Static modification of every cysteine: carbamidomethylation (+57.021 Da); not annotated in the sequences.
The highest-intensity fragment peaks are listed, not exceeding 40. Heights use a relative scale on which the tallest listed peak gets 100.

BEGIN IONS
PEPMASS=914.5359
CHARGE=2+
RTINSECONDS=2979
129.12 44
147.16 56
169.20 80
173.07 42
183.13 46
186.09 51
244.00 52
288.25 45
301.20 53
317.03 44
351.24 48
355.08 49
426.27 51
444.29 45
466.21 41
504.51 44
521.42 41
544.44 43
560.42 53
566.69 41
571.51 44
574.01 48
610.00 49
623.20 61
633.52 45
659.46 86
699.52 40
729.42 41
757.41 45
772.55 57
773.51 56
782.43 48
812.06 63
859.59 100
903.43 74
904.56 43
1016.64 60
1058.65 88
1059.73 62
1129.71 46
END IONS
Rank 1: IACAGLLLISEIDALKK
Certainty: fairly confident
Modified residues: only the fixed ones
Calculated monoisotopic mass: 1827.0540 Da
Precursor mass error: +1.8 ppm
Intensity explained: 19%
Cleavages seen: 4 of 16
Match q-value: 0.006
Source protein: Phosphoglycerate kinase (pgk, P57525)
Position in protein: 161-177
Measured neutral mass: 1827.057 Da
Order taken from the database: I1-L7, S10-K16
Peak identities:
y8 903.43
y9 1016.64
y1 147.16
y10 1129.71
a3 317.03
y1-H2O 129.12
y8 M+1 904.56
b7 699.52

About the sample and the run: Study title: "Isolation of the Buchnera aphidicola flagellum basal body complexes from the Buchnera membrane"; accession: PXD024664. The sample was obtained from Buchnera aphidicola str. APS (Acyrthosiphon pisum). Digestion of the proteins employed trypsin. The mass spectrometer was Orbitrap Fusion. Fragments were measured at unit resolution, so match them within 0.5 m/z.